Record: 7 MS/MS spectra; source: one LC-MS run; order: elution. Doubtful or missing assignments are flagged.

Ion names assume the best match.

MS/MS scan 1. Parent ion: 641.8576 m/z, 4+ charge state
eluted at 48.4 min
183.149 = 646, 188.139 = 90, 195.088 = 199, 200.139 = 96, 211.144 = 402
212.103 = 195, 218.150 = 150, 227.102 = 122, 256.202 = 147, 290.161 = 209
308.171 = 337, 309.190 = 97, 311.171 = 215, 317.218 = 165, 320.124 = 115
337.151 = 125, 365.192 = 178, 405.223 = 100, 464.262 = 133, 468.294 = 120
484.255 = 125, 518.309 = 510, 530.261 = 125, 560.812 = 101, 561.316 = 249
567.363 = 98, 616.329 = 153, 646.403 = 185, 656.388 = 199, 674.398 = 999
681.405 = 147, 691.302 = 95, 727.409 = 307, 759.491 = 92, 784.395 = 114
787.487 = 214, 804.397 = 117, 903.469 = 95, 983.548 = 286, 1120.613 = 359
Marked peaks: {"218.15": "y2", "317.22": "y3", "567.36": "y5", "681.41": "y6", "1120.61": "y10", "560.81": "y10++", "784.40": "y14++", "195.09": "b2", "308.17": "b3", "405.22": "b4", "518.31": "b5", "309.19": "b6++", "674.40": "b7", "787.49": "b8", "200.14": "y2-H2O", "616.33": "y11-NH3++", "290.16": "b3-H2O", "656.39": "b7-H2O", "646.40": "a7", "759.49": "a8", "183.15": "int. IP-CO", "211.14": "int. IP", "320.12": "int. FGD", "365.19": "int. INH", "464.26": "int. NHIV", "530.26": "int. PLFGD"}
Proposed peptide: HGIPIVGIPLFGDQPDNINHIVAK
P(correct): 0.99
Other possibilities: -

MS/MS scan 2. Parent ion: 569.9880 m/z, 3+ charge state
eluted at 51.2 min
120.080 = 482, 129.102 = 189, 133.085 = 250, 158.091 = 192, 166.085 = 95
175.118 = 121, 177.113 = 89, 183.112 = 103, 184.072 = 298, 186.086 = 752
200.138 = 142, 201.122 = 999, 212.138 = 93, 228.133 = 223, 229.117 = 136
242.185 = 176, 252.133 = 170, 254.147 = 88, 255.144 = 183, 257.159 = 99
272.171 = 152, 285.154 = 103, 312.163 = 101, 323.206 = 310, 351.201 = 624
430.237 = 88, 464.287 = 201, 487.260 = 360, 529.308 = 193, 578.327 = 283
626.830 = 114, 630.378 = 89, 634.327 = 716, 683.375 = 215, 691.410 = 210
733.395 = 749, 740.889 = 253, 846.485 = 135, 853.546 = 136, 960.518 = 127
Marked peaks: {"175.12": "y1", "272.17": "y2", "430.24": "y4", "487.26": "y5", "634.33": "y6", "733.40": "y7", "846.49": "y8", "960.52": "y9", "186.09": "b2", "285.15": "b3", "255.14": "y2-NH3", "312.16": "y3-NH3", "578.33": "y11-NH3++", "158.09": "a2", "257.16": "a3", "200.14": "int. IN-CO", "228.13": "int. IN", "252.13": "int. PPG", "254.15": "int. GVP", "351.20": "int. GVPP", "464.29": "int. PPGVI", "120.08": "F immonium"}
Proposed peptide: (cam)-AGVPPGVINIVFGTGPR
P(correct): 0.70
Other possibilities: -

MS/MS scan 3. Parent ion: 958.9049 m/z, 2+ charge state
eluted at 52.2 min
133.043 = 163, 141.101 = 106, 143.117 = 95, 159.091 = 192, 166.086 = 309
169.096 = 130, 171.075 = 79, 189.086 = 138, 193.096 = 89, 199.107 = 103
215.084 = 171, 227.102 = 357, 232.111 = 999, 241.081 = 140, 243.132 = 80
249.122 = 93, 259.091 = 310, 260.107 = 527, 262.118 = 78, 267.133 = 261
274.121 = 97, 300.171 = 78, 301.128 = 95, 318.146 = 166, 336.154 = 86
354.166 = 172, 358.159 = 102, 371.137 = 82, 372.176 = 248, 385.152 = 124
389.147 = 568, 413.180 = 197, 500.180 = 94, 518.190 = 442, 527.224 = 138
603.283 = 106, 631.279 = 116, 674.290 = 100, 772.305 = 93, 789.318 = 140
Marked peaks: {"166.09": "y1", "267.13": "y2", "354.17": "y3", "260.11": "b2", "389.15": "b3", "518.19": "b4", "631.28": "b5", "249.12": "y2-H2O", "336.15": "y3-H2O", "371.14": "b3-H2O", "500.18": "b4-H2O", "133.04": "a1", "232.11": "a2", "603.28": "a5", "171.08": "int. ST-H2O", "189.09": "int. ST", "199.11": "int. PE-CO", "227.10": "int. PE", "241.08": "int. EE-H2O", "243.13": "int. EL", "259.09": "int. EE", "262.12": "int. NF", "301.13": "int. WN", "358.16": "int. VEE", "372.18": "int. EEL", "413.18": "int. PEW", "527.22": "int. PEWN", "674.29": "int. PEWNF", "789.32": "int. PEWNFD", "159.09": "W immonium"}
Proposed peptide: C(cam)VEELPEWNFDGSSTF
P(correct): 0.90
Other possibilities: -

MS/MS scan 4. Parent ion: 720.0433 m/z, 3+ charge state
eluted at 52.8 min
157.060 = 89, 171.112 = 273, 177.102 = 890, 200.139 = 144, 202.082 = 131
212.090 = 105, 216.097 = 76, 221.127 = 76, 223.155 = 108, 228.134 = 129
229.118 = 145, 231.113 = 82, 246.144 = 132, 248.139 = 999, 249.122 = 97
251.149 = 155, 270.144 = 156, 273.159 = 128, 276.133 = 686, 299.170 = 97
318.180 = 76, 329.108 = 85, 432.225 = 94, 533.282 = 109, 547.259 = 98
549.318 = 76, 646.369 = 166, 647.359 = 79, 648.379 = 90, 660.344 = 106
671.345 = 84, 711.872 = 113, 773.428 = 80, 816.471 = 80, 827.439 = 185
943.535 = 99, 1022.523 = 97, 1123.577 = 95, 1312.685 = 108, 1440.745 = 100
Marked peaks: {"246.14": "y2", "171.11": "b2", "318.18": "b3", "1312.69": "b13", "1440.75": "b14", "228.13": "y2-H2O", "229.12": "y2-NH3", "711.87": "b14-H2O++"}
Proposed peptide: VAFTGSTEVGHLIQVAAGSSNL
P(correct): 0.60
Other possibilities: -

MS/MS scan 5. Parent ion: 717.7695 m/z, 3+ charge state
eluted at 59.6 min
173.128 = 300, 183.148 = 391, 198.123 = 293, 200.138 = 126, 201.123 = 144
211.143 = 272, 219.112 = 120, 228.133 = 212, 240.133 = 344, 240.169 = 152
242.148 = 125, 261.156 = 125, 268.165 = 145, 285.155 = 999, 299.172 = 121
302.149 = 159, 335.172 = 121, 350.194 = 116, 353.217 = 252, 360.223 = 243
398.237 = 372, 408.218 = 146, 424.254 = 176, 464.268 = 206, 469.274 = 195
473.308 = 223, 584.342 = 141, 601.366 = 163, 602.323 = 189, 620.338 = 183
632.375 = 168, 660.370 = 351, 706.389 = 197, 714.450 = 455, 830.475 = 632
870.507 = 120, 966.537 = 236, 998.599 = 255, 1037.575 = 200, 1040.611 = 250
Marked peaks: {"360.22": "y3", "473.31": "y4", "601.37": "y5", "714.45": "y6", "998.60": "y9", "268.17": "b2", "620.34": "b6", "830.48": "b8", "1040.61": "b10", "584.34": "y5-NH3", "602.32": "b6-H2O", "240.17": "a2", "285.16": "int. IGN", "398.24": "int. IIGN", "469.27": "int. NILQ"}
Proposed peptide: (cam)-LPPGPTPLPIIGNILQINVK
P(correct): 0.35
Other possibilities: -

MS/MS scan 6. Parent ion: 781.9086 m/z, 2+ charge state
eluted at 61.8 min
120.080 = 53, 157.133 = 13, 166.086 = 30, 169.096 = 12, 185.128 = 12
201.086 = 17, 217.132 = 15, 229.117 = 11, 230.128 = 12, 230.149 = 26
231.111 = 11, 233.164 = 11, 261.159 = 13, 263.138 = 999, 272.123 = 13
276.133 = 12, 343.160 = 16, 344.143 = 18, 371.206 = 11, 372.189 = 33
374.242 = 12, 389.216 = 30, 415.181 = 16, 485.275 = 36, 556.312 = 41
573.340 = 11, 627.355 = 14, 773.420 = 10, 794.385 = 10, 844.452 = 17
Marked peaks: {"166.09": "y1", "263.14": "y2", "276.13": "b2", "389.22": "b3", "573.34": "b5", "773.42": "b7", "844.45": "b8", "371.21": "b3-H2O", "372.19": "b3-NH3", "485.28": "b4-NH3", "556.31": "b5-NH3", "157.13": "int. LA-CO", "185.13": "int. LA", "201.09": "int. AE", "229.12": "int. ID", "233.16": "int. FL-CO", "261.16": "int. FL", "272.12": "int. AAE", "343.16": "int. AAEA", "344.14": "int. IDD", "374.24": "int. FLL", "415.18": "int. AIDD", "120.08": "F immonium"}
Proposed peptide: QFLLAAEAIDDIPF
P(correct): 0.99
Other possibilities: -

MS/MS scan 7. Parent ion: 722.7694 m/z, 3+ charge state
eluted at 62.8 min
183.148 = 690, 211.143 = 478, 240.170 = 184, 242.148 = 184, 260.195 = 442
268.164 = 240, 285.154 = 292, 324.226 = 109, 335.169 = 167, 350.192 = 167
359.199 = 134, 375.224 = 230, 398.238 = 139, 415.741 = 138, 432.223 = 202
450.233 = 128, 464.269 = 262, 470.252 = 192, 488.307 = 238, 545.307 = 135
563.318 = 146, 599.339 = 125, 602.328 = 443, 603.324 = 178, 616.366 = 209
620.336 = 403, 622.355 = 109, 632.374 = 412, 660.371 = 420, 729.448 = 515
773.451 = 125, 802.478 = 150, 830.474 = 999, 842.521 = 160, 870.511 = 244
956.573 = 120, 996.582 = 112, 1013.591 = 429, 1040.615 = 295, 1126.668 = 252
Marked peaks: none
Proposed peptide: unassigned

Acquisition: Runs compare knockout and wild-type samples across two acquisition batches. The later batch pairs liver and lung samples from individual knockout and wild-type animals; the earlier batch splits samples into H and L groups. Sample conditions: genotype: wild type. The peptides result from digestion with trypsin. The spectra were recorded with HCD fragmentation.